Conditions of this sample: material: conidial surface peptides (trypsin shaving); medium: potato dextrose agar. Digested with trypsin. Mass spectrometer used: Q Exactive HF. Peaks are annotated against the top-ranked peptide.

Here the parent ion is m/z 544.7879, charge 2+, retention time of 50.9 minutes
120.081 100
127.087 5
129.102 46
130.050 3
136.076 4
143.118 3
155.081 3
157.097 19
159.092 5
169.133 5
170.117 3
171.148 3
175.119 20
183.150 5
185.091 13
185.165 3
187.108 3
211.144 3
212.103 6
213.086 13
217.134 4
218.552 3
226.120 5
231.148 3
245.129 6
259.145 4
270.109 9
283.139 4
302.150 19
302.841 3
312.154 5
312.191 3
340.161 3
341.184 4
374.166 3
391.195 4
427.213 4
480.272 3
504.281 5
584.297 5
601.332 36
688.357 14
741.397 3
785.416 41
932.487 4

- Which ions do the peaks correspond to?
  y_1 +R 175.12; y_3 +TD 391.20; y_4 +L 504.28; y_5 +P 601.33; y_6 +S 688.36; y_7 +P 785.42; y_8 +F 932.49; b_2 +GV 157.10; y_3-NH3 374.17; y_5-NH3 584.30; a_2 129.10; int PL-CO 183.15; int PS 185.09; int PL 211.14; int FP-CO 217.13; int FP 245.13; int PLT 312.19; imm F 120.08

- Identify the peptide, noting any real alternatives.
  GVFPSPLTDR
Estimated probability: 99%

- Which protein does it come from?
  Probable glucan 1,3-beta-glucosidase A (exgA, Q4WK60, Aspergillus fumigatus), residues 400 to 409 (other genes whose proteins hold it: 4).

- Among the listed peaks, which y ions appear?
  y1, y3, y4, y5, y6, y7 and y8.

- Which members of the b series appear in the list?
  b2.

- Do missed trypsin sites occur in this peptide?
  None present.